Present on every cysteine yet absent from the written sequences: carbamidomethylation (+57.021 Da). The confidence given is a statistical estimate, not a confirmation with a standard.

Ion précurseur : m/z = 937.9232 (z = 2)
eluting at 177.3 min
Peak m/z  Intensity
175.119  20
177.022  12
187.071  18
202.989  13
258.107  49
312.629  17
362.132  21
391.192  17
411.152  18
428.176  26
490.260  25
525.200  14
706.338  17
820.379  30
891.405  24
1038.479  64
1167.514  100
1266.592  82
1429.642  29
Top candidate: STGEAYVEFANTDVSER
Confidence: near certain
Formula: C79H119N21O32
Calculated mass: 1873.8330 Da
Matched intensity: 84%
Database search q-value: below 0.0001
Protein: RRM domain-containing protein (TRIADDRAFT_29141, B3S5D8)
Residues: 146-162
Neutral mass: 1873.832 Da
Order not fixed by the main ion series: S1-A5, T12-D13, S15-E16
Peak identities:
175.12 → y1+
187.07 → int(GE)
258.11 → int(GEA)
391.19 → y3+
428.18 → b5-H2O+
490.26 → y4+
706.34 → y6+
820.38 → y7+
891.41 → y8+
1038.48 → y9+
1167.51 → y10+
1266.59 → y11+
1429.64 → y12+

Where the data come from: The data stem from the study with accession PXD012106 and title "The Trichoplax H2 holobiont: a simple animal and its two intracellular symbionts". Sample origin: Trichoplax sp. H2. Recorded for this sample: material: whole animals. Digest: trypsin. MS2 spectra: HCD, acquired on Q Exactive.